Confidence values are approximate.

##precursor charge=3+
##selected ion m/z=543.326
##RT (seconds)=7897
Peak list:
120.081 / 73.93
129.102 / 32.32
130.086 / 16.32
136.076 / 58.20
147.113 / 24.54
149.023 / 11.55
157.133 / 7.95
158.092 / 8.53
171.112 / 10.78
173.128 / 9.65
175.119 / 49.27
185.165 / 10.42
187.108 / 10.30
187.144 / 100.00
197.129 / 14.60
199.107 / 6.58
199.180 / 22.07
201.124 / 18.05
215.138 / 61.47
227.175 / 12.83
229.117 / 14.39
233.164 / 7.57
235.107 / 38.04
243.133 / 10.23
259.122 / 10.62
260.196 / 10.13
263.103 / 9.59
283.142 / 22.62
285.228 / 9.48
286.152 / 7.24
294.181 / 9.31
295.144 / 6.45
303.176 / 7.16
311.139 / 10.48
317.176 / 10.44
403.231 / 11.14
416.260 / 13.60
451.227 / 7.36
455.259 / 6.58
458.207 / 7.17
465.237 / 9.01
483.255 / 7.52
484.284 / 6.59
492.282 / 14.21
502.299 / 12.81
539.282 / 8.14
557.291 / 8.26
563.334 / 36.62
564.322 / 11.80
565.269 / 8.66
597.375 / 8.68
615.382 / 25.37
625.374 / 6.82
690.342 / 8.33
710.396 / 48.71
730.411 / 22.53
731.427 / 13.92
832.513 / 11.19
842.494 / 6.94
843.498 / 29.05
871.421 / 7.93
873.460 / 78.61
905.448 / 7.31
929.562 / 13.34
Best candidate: QATISVVPTASSLIIK, 90%
Elemental formula: C73H130N18O23
Calculated mass: 1626.9556 Da
Taxon: Schistosoma mansoni
Matched peaks: 129.10 [y1-H2O], 130.09 [y1-NH3], 147.11 [y1], 187.14 [y3 2+], 260.20 [y2], 283.14 [b3-H2O], 483.26 [b5-H2O], 832.51 [y8], 929.56 [y9]

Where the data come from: Sample origin: Schistosoma mansoni. Experimental condition: material: male head; time: adult, 45 days after mouse infection; sex: male. Peptides were produced with trypsin as the protease.